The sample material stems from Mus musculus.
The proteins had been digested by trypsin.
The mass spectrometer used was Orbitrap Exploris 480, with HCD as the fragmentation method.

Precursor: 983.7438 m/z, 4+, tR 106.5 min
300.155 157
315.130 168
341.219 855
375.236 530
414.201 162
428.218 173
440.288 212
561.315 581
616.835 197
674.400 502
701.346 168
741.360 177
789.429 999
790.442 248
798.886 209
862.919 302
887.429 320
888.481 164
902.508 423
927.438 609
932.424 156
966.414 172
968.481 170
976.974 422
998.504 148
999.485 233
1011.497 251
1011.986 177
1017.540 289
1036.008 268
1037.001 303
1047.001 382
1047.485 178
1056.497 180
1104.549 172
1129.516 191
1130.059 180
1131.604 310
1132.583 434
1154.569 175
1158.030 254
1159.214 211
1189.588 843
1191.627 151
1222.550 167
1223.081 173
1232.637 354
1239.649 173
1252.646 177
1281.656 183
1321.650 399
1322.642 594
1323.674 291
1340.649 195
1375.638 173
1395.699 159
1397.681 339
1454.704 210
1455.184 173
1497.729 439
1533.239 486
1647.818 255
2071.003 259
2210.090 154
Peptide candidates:
1. LQVVQADIASIDSDAVVHPTNTDFYTGGEVGNTLEKK	90%
Mods: none | Formula: C171H271N45O61 | Theoretical neutral mass: 3930.9487 Da | Intensity explained: 28% | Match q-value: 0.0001 | From protein: Core histone macro-H2A.1 (Macroh2a1, Q9QZQ8) | Location: 197-233 | Protein's organism: Mus musculus
Fragment ions:
300.155 → int(ADI)
315.130 → int(QAD)
341.219 → b(3)
414.201 → int(VQAD)
428.218 → int(QADI)
440.288 → b(4)
616.835 → y(12)++
1017.540 → y(9)
1036.008 → y(19)++
1104.549 → y(20)++
1131.604 → y(11)
1232.637 → y(12)
1323.674 → b(13)-NH3
1395.699 → y(13)
1397.681 → y(26)++
1497.729 → y(28)++
1533.239 → y(29)++
2071.003 → y(19)
Apparently also in the isolation window: NLHTHHFPSPLSNNQEVSAFGEDGEGDDLDLWTVR, 4+, precursor 984.21. Ions: y(3) 375.236, y(4) 561.315, y(5) 674.400, y(6) 789.429, b(7) 887.429, y(7) 902.508, y(10) 1189.588, b(11) 1281.656